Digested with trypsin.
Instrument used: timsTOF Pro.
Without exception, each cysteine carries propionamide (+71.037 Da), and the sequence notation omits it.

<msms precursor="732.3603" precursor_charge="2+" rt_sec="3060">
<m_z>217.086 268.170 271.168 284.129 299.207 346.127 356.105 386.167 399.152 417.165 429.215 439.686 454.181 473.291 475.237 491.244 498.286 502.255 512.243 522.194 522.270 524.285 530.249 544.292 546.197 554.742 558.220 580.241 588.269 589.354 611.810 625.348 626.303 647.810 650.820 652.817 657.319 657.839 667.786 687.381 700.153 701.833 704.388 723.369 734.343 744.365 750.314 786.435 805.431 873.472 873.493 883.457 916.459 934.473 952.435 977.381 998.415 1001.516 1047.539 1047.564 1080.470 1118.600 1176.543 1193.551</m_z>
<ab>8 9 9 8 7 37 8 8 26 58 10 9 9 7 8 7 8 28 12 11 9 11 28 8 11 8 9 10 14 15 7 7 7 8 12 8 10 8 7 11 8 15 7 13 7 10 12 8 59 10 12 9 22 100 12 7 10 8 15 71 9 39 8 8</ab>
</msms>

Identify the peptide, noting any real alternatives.
TDEAIETDDLTIK (confidence 99%)

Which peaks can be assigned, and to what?
y_8 = 934.473, y_9 = 1047.564, y_7 = 805.431, b_4 = 417.165, y_10 = 1118.600, b_3 = 346.127, b_5 = 530.249, a_5 = 502.255, b_4-H2O = 399.152, y_8-H2O = 916.459, y_5 = 589.354, b_5-H2O = 512.243, y_9++ = 524.285, b_2 = 217.086, y_6 = 704.388